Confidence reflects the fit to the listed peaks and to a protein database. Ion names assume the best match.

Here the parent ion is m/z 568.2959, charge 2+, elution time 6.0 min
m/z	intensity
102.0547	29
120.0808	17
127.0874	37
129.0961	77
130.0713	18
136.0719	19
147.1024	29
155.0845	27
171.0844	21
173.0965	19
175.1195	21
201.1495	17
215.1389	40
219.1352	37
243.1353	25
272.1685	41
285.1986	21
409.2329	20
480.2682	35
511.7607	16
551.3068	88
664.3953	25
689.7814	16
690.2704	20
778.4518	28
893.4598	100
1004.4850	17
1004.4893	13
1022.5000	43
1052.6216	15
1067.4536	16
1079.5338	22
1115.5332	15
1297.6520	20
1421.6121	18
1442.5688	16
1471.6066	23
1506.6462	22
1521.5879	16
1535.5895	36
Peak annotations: y1 175.1195, y2 272.1685, y3 409.2329, y4 480.2682, y5 551.3068, y6 664.3953, y8 893.4598, y9 1022.5000, y9(2+) 511.7607, b2 243.1353, y9-H2O 1004.4893, a2 215.1389, imm. E 102.0547
First choice: IEDNLAAHPR - 99%
Modifications: none | Backbone bonds with an ion: 8 of 9 | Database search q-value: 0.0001 | Observed mass: 1134.577 Da | Residues the ladder does not order: D3-N4

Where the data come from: enzyme=trypsin.